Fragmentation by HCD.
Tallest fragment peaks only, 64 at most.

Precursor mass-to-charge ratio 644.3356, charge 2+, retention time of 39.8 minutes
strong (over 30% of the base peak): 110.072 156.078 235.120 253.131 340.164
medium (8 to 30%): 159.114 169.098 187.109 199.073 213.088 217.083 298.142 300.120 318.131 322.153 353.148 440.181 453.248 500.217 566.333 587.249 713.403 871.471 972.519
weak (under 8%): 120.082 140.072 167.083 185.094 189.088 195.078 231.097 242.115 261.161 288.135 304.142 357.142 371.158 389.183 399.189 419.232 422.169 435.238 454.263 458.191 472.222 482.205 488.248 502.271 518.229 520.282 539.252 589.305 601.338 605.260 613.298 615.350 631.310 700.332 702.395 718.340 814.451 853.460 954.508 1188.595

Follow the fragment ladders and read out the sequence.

In neutral form, the 2+ precursor at m/z 644.3356 has a mass of 1286.657 Da.

y ladder (C-terminus first), start = water + proton (19.018):
y1 156.078: +137.060 = H
y2 253.131: +97.053 = P
y3 340.164: +87.033 = S
y4 453.248: +113.084 = L/I
y5 566.333: +113.085 = L/I
y6 713.403: +147.070 = F
y7 814.451: +101.048 = T
y8 871.471: +57.020 = G
y9 972.519: +101.048 = T
y11 1188.595: +216.076 = a gap, perhaps D + T, or E + S
End of the y ladder to MH+: 99.07 = V

From these steps alone: V<216.076>TGTFLLSPH. Read L as L or I.

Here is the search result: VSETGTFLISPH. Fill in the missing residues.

216.076 Da is SE, whose residues add up to 216.075.
Total: 1286.651 Da calculated, 1286.657 Da from the precursor.

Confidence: 0.99
Fragment assignments: 110.072 [imm. H]; 120.082 [imm. F]; 156.078 [y1]; 159.114 [a2]; 167.083 [internal SP-H2O]; 169.098 [b2-H2O]; 185.094 [internal SP]; 187.109 [b2]; 189.088 [internal SE-CO]; 199.073 [internal SE-H2O]; 213.088 [internal ET-H2O]; 217.083 [internal SE]; 231.097 [internal ET]; 235.120 [y2-H2O]; 253.131 [y2]; 261.161 [internal FL]; 298.142 [b3-H2O]; 300.120 [internal SET-H2O]; 318.131 [internal SET]; 322.153 [y3-H2O]; 340.164 [y3]; 399.189 [b4-H2O]; 419.232 [internal GTFL]; 435.238 [y4-H2O]; 453.248 [y4]; 566.333 [y5]; 713.403 [y6]; 814.451 [y7]; 853.460 [y8-H2O]; 871.471 [y8]; 954.508 [y9-H2O]; 972.519 [y9]; 1188.595 [y11]